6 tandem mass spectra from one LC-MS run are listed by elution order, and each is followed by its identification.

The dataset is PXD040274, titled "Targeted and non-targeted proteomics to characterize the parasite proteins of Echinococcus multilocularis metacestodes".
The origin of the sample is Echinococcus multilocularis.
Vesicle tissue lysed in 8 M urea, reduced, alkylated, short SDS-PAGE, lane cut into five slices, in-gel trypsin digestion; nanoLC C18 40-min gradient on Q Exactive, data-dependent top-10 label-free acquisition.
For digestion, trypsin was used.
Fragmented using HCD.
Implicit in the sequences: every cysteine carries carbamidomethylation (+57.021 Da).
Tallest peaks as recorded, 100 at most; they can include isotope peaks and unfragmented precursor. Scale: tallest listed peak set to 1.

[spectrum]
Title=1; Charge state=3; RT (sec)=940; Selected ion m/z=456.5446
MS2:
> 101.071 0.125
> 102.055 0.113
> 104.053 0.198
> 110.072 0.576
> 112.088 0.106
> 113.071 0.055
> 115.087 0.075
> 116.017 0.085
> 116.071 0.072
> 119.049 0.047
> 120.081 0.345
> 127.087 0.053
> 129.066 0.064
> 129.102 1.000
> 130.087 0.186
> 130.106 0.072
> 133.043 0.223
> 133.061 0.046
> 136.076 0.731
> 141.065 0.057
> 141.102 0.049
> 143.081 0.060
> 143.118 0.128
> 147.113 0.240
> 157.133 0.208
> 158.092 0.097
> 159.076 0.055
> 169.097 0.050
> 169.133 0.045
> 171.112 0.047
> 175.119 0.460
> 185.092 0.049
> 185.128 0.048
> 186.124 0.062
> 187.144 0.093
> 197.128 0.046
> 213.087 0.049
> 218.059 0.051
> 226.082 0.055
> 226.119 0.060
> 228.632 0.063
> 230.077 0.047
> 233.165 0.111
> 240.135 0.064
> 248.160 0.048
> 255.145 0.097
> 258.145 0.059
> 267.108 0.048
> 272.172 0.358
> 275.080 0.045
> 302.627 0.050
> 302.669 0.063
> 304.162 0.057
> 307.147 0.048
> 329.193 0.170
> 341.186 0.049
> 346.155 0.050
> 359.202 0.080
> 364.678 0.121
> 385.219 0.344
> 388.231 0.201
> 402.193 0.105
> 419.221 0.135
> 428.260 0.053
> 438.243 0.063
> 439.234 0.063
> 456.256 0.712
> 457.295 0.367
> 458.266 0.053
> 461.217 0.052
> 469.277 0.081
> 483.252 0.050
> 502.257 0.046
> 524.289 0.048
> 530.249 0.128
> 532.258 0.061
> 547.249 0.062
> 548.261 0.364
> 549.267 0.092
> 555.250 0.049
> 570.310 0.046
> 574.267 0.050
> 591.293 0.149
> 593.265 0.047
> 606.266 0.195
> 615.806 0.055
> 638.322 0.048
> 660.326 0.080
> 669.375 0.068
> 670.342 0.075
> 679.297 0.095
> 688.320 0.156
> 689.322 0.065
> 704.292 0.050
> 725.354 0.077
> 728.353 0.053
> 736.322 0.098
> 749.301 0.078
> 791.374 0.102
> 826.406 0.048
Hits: {"KTCAACGYPSPR": 0.95}
Peaks accounted for: immonium R-NH3 = 112.088 | immonium C(cam) = 133.043 | immonium Y = 136.076 | y1-NH3 = 158.092 | y1 = 175.119 | y4 2+ = 228.632 | y2-NH3 = 255.145 | y2 = 272.172 | y3 = 359.202 | y4-H2O = 438.243 | y4-NH3 = 439.234 | b4 = 461.217 | b5 = 532.258 | b7 = 749.301

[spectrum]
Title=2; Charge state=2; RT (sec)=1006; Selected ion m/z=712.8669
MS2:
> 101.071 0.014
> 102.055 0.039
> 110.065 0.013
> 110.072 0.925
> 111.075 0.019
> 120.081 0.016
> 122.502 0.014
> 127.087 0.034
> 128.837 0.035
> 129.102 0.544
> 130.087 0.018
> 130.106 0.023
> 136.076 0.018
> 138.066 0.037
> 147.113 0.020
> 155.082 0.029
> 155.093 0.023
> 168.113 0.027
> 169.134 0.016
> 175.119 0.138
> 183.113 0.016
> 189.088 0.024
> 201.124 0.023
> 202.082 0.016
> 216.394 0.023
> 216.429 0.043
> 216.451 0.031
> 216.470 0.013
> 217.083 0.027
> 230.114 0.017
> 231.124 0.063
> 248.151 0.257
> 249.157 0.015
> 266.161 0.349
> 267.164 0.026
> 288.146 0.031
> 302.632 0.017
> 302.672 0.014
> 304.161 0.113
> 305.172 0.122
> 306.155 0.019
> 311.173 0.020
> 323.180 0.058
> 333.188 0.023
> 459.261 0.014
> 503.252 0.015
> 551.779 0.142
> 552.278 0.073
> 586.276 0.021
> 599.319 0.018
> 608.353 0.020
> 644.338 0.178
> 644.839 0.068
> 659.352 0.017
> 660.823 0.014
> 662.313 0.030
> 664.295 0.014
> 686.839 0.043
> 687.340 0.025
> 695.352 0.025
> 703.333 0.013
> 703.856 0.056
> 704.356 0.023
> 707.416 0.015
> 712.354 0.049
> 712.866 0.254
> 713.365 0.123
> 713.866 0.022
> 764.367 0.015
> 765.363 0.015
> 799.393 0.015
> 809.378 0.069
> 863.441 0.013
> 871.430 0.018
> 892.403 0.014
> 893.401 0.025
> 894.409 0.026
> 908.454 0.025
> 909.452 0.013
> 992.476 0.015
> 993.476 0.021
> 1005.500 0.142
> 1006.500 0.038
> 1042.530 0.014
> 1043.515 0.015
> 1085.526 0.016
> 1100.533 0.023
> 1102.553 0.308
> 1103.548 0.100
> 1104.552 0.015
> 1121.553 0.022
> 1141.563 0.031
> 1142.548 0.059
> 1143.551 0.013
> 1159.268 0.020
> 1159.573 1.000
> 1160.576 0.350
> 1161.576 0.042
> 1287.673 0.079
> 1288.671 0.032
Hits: {"HKGPPVFTQEER": 0.99}
Peaks accounted for: immonium Q = 101.071 | immonium E = 102.055 | immonium H = 110.072 | immonium H iso1 = 111.075 | immonium F = 120.081 | internal GP-CO = 127.087 | internal GP = 155.082 | y1 = 175.119 | internal TQ = 230.114 | b2-H2O = 248.151 | b2-H2O iso1 = 249.157 | b2 = 266.161 | b2 iso1 = 267.164 | y2 = 304.161 | b3-H2O = 305.172 | b3-NH3 = 306.155 | b3 = 323.180 | y8 2+ = 503.252 | y9 2+ = 551.779 | y9 2+ iso1 = 552.278 | y11 2+ = 644.338 | y11 2+ iso1 = 644.839 | y5 = 662.313 | p-H2O 2+ = 703.856 | p-H2O 2+ iso1 = 704.356 | p 2+ = 712.866 | p 2+ iso1 = 713.365 | p 2+ iso2 = 713.866 | y6 = 809.378 | y7 = 908.454 | y7 iso1 = 909.452 | y8 = 1005.500 | y8 iso1 = 1006.500 | y9-NH3 = 1085.526 | y9 = 1102.553 | y9 iso1 = 1103.548 | y9 iso2 = 1104.552 | y10-H2O = 1141.563 | y10-NH3 = 1142.548 | y10-NH3 iso1 = 1143.551 | y10 = 1159.573 | y10 iso1 = 1160.576 | y10 iso2 = 1161.576 | y11 = 1287.673 | y11 iso1 = 1288.671

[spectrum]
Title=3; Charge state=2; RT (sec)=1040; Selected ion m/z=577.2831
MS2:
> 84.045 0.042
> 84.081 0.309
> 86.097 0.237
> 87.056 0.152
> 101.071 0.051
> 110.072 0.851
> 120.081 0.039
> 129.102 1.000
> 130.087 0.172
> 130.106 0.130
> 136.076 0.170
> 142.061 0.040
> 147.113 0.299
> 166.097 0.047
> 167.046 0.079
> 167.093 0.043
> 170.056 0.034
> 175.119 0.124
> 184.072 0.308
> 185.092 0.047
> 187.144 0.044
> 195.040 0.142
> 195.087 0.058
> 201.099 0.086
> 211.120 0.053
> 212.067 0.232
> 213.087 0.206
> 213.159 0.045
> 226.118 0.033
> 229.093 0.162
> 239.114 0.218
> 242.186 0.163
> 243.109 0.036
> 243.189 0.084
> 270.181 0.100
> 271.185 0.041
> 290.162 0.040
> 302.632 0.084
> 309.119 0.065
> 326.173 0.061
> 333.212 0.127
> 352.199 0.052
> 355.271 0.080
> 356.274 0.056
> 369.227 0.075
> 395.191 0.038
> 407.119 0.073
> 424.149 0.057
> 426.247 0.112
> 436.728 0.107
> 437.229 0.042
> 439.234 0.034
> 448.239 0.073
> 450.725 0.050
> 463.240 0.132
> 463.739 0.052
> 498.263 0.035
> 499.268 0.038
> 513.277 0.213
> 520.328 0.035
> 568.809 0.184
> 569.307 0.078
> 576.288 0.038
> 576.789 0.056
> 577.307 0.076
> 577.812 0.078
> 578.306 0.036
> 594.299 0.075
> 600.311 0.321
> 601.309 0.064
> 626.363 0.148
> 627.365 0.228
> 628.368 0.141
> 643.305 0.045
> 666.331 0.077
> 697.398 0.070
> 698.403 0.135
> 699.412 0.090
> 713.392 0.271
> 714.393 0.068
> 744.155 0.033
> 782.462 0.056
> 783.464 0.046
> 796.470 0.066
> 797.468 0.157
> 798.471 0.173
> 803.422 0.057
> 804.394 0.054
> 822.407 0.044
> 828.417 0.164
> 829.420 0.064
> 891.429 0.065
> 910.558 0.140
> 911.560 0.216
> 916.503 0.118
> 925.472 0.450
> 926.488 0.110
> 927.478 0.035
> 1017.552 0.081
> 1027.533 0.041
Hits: {"NNPDLSSGPPR": 0.99}
Peaks accounted for: immonium L/I = 86.097 | a1 = 87.056 | y1 = 175.119 | a2 = 201.099 | b2-NH3 = 212.067 | b2 = 229.093 | b3-NH3 = 309.119 | internal PDL = 326.173 | y3-NH3 = 352.199 | y3 = 369.227 | b4-NH3 = 424.149 | y4 = 426.247 | y9 2+ = 463.240 | y9 2+ iso1 = 463.739 | y5 = 513.277 | y6 = 600.311 | y6 iso1 = 601.309 | y7 = 713.392 | y7 iso1 = 714.393 | y8 = 828.417 | y8 iso1 = 829.420 | y9 = 925.472
Probably mixed in: HTLNQIDSVK/2 at m/z 577.81, with y1 = 147.113 | b2 = 239.114 | y3 = 333.212 | y4 = 448.239 | b5 = 594.299 | y7 = 803.422 | b7 = 822.407 | y9 = 1017.552

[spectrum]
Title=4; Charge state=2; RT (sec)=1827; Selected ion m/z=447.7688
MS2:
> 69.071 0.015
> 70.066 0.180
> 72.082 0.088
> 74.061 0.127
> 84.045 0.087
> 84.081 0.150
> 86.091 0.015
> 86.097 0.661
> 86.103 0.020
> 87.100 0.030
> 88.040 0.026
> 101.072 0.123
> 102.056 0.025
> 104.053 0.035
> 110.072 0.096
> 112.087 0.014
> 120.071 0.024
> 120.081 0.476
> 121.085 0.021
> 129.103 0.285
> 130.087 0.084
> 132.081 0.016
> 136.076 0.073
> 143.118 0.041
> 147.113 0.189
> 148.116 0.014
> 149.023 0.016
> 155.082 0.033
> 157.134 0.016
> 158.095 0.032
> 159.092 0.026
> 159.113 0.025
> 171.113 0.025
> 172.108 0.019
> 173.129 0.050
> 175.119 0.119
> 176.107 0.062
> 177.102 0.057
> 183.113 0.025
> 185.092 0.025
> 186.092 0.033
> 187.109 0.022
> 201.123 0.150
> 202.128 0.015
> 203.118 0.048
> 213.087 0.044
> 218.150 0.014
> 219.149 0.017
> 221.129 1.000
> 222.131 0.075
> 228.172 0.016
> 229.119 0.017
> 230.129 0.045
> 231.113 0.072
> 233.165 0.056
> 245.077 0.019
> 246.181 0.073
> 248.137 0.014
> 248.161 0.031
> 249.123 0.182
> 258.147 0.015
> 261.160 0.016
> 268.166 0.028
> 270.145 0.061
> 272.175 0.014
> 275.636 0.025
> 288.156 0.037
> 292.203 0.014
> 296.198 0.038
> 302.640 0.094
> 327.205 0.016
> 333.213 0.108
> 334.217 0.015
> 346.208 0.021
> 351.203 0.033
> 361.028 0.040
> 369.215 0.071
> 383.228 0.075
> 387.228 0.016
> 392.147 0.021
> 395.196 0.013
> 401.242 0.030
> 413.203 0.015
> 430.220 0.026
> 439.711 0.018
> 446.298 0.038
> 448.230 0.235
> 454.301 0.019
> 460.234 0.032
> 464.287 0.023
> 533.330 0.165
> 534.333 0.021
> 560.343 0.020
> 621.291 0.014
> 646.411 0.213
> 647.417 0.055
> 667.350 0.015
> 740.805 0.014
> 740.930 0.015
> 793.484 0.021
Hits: {"TFISLSVK": 0.99}
Peaks accounted for: immonium V = 72.082 | a1 = 74.061 | immonium K-NH3 = 84.081 | immonium L/I = 86.097 | immonium L/I iso1 = 87.100 | immonium F = 120.081 | immonium F iso1 = 121.085 | y1-H2O = 129.103 | y1-NH3 = 130.087 | y1 = 147.113 | y1 iso1 = 148.116 | internal SV-CO = 159.113 | internal IS-CO = 173.129 | internal IS-H2O = 183.113 | internal SV = 187.109 | internal IS = 201.123 | internal IS iso1 = 202.128 | a2 = 221.129 | a2 iso1 = 222.131 | y2-H2O = 228.172 | b2-H2O = 231.113 | internal FI-CO = 233.165 | y2 = 246.181 | b2 = 249.123 | internal FI = 261.160 | internal SLS-H2O = 270.145 | internal SLS = 288.156 | y3 = 333.213 | y3 iso1 = 334.217 | internal ISLS = 401.242 | y5 = 533.330 | y5 iso1 = 534.333 | y6 = 646.411 | y6 iso1 = 647.417 | y7 = 793.484

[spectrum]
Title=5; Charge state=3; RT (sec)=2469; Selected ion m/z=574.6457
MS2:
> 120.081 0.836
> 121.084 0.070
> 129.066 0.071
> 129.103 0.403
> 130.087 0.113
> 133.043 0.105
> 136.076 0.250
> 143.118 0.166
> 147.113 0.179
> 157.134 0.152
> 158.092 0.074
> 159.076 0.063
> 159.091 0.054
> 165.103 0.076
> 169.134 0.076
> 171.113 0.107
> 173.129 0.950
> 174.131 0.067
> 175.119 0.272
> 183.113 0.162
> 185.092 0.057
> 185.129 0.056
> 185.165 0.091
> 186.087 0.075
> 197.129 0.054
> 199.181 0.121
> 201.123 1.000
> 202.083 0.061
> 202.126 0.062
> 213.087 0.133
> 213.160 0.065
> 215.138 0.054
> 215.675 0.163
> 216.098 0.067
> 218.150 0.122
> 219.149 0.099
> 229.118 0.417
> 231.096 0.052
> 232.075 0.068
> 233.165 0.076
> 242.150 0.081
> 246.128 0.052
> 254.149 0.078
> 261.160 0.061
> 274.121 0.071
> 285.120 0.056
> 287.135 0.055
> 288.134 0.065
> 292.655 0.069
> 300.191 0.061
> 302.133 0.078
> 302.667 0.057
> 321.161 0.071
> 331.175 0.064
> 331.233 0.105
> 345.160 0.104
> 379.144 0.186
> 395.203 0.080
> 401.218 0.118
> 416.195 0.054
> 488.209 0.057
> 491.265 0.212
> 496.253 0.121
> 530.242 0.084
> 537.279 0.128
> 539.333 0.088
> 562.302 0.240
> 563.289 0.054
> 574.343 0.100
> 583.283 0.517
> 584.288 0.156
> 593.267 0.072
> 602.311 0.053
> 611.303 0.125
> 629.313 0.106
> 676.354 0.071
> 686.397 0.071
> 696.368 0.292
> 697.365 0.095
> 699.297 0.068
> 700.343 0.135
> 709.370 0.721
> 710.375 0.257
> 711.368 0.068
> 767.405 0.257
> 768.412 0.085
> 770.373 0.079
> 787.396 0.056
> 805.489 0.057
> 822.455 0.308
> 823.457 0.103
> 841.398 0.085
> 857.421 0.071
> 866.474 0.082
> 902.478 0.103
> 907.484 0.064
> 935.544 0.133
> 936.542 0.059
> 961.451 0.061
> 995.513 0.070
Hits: {"TVVSNTGQLIFACLAK": 0.99}
Peaks accounted for: immonium F = 120.081 | immonium F iso1 = 121.084 | y1-H2O = 129.103 | y1-NH3 = 130.087 | immonium C(cam) = 133.043 | y1 = 147.113 | a2 = 173.129 | a2 iso1 = 174.131 | b2-H2O = 183.113 | b2 = 201.123 | b2 iso1 = 202.126 | y2 = 218.150 | internal TGQ = 287.135 | b3 = 300.191 | y3 = 331.233 | internal ACL = 345.160 | internal FAC = 379.144 | internal ACLA = 416.195 | y4 = 491.265 | y5 = 562.302 | b6 = 602.311 | y6 = 709.370 | y6 iso1 = 710.375 | b8-NH3 = 770.373 | b8 = 787.396 | y7 = 822.455 | y7 iso1 = 823.457 | y8 = 935.544 | y8 iso1 = 936.542
Probably mixed in: EVVTEAVEVAISTGYR/3 at m/z 574.97, with y1 = 175.119 | b2 = 229.118 | y3 = 395.203 | y4 = 496.253 | y5 = 583.283 | b6 = 629.313 | y6 = 696.368 | y7 = 767.405 | b8 = 857.421 | y8 = 866.474 | y9 = 995.513

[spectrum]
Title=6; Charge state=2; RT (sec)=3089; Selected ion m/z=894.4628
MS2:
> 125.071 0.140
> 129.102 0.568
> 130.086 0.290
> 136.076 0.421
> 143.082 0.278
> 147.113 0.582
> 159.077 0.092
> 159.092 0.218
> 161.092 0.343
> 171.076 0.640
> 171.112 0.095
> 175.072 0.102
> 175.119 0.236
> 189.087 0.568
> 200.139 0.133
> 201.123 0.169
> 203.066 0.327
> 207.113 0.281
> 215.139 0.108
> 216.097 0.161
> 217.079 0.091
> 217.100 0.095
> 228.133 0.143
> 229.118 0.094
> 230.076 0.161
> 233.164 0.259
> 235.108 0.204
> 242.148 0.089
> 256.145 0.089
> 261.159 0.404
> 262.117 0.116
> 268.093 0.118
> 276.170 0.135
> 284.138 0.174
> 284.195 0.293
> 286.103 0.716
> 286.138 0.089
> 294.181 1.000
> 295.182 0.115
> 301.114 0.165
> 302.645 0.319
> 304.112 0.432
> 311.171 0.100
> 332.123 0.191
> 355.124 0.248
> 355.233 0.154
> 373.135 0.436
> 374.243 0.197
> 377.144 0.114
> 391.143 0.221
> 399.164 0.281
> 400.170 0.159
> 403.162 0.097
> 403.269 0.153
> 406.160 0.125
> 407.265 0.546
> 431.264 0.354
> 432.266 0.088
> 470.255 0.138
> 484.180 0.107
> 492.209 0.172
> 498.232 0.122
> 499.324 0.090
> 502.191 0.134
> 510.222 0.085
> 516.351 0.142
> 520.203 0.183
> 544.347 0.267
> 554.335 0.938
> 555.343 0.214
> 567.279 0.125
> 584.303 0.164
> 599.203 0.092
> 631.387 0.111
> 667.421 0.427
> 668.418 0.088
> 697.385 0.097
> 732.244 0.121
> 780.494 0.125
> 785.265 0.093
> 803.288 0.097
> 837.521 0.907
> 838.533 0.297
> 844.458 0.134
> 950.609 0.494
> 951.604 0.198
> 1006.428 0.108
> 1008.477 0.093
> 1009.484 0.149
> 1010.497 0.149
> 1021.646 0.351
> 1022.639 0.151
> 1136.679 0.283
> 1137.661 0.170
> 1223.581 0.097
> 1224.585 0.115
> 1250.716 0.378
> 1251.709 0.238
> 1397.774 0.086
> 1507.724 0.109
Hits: {"STDSFNDALGLIFLFK": 0.99}
Peaks accounted for: y1-H2O = 129.102 | y1-NH3 = 130.086 | y1 = 147.113 | a2 = 161.092 | b2-H2O = 171.076 | internal LG = 171.112 | internal DS-CO = 175.072 | b2 = 189.087 | internal DS = 203.066 | internal SF-CO = 207.113 | internal ND = 230.076 | internal IF-CO = 233.164 | internal SF = 235.108 | internal ALG = 242.148 | internal IF = 261.159 | internal FN = 262.117 | y2-H2O = 276.170 | internal LGL = 284.195 | b3-H2O = 286.103 | y2 = 294.181 | y2 iso1 = 295.182 | internal NDA = 301.114 | b3 = 304.112 | internal ALGL = 355.233 | b4-H2O = 373.135 | internal LIF = 374.243 | internal FND = 377.144 | b4 = 391.143 | y3 = 407.265 | internal GLIF = 431.264 | internal GLIF iso1 = 432.266 | b5-H2O = 520.203 | y4 = 554.335 | y4 iso1 = 555.343 | y5 = 667.421 | y5 iso1 = 668.418 | y6 = 780.494 | y7 = 837.521 | y8 = 950.609 | y9 = 1021.646 | y10 = 1136.679 | y11 = 1250.716 | y11 iso1 = 1251.709 | y12 = 1397.774